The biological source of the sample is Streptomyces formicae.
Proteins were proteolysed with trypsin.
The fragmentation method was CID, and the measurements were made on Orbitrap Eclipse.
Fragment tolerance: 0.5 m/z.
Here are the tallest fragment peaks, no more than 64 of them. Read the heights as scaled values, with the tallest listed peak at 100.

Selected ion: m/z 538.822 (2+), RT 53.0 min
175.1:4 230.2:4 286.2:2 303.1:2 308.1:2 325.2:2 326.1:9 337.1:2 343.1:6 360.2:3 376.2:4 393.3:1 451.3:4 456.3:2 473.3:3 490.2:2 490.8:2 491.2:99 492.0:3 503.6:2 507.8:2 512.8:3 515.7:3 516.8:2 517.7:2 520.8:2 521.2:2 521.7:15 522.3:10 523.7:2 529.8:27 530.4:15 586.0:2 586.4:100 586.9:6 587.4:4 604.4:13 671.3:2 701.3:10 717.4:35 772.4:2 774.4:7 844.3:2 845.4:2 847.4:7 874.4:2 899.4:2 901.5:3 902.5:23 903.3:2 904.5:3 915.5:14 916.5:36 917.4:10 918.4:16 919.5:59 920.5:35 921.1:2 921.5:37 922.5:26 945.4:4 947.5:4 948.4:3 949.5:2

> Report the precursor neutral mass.
First m/z − 1.00728, then × 2: 1075.629 Da.

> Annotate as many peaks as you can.
y(1) 175.1, y(2) 303.1, y(3)-17 343.1, y(3) 360.2, b(1) 376.2, b(2) 491.2, prec-18(2+) 529.8, y(5) 586.4, b(3) 604.4, y(6) 701.3, b(4) 717.4, b(5) 774.4, b(6) 902.5, b(6)+i 903.3

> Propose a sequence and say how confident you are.
(+304.21)-ADLIGQR (prob. 99%)